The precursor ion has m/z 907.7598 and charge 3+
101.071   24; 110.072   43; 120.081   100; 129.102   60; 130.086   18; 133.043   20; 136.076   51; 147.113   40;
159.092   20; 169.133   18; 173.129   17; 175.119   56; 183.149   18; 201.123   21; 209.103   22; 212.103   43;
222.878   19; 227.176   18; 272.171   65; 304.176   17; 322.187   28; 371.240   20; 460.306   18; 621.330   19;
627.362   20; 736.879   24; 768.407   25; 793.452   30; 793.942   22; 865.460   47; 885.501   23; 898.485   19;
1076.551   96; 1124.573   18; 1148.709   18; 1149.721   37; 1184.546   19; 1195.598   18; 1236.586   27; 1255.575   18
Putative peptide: HALPC[Carbamidomethyl]SLEFEATQC[Carbamidomethyl]PNPFSYVPR via the M+1 peak (probable)
Modifications: carbamidomethylation on C5 and carbamidomethylation on C14
Formula: C121H178N32O36S2
Share of listed intensity explained: 63%
Protein match: UDP-glucuronosyltransferase 1A1 (UGT1A1, P22309)
Species: Homo sapiens
Observed mass: 2720.258 Da (M+1 peak)
Labelled peaks:
101.071  immonium Q
110.072  immonium H
120.081  immonium F
133.043  immonium C(cam)
136.076  immonium Y
173.129  internal SL-CO
175.119  y1
201.123  internal SL
209.103  b2
212.103  internal PN
272.171  y2
304.176  b3-H2O
322.187  b3
371.240  y3
621.330  y5
768.407  y6
865.460  y7
1076.551  y9
1184.546  b10
1236.586  y10
1255.575  b11

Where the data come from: Species: Homo sapiens. The sample: material: liver tissue; method: LC-MS/MS, Q Exactive HF. Fragmentation type: HCD.